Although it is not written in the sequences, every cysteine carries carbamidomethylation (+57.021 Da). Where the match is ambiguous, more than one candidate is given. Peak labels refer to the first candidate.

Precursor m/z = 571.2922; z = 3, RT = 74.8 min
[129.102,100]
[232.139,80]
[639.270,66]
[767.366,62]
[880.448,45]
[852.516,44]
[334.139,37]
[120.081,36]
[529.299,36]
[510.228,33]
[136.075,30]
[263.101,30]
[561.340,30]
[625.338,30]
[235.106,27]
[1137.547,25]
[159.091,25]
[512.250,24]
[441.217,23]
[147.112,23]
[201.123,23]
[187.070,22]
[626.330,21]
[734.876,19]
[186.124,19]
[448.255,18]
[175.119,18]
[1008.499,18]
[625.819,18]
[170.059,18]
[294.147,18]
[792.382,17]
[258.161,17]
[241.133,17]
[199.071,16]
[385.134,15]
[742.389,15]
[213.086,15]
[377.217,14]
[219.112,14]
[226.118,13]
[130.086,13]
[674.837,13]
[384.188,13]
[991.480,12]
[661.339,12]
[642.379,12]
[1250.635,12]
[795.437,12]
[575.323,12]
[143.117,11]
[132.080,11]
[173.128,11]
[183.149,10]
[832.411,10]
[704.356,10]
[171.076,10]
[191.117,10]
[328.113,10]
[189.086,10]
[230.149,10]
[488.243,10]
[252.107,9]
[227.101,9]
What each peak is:
- 175.119: y1 +R
- 232.139: y2 +G
- 510.228: y4 +YD
- 639.270: y5 +E
- 767.366: y6 +K
- 384.188: y6(2+)
- 880.448: y7 +L
- 1008.499: y8 +Q
- 1137.547: y9 +E
- 1250.635: y10 +L
- 625.819: y10(2+)
- 661.339: y11(2+) +A
- 734.876: y12(2+) +F
- 792.382: y13(2+) +D
- 575.323: b5
- 704.356: b6 +E
- 832.411: b7 +Q
- 991.480: y8-NH3
- 226.118: b2-H2O
- 227.101: b2-NH3
- 674.837: b11-NH3(2+)
- 191.117: internal FA-CO
- 219.112: internal FA
- 235.106: internal DF-CO
- 263.101: internal DF
- 334.139: internal DFA
- 120.081: F immonium
- 136.075: Y immonium
First choice: KDFALEQLKEYDGR
Estimated confidence: very high, 99%
Formula: C76H118N20O25; Calculated monoisotopic mass: 1710.8577 Da; Mass error: -1.7 ppm; Explained intensity: 49%; Bonds covered: 12 of 13; Protein match: PGRMC1_2 (MEDL_12809, A0A8S3QME0); Position in protein: 64-77; Species: Mytilus edulis; Observed mass: 1710.855 Da
Further peaks fit a co-eluting peptide: ESEGIIAFM[+15.9949]K, 2+, precursor 570.79. Ions: y1 147.112, y2 294.147, y3 441.217, y4 512.250, y5 625.338, y7 795.437

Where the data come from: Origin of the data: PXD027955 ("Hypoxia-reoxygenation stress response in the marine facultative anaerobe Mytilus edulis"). The analysed material came from Mytilus edulis. The sample: material: digestive gland mitochondria; extract: phosphoprotein enrichment; treatment: normoxic control. Enzyme: trypsin. Spectrometer: Q Exactive.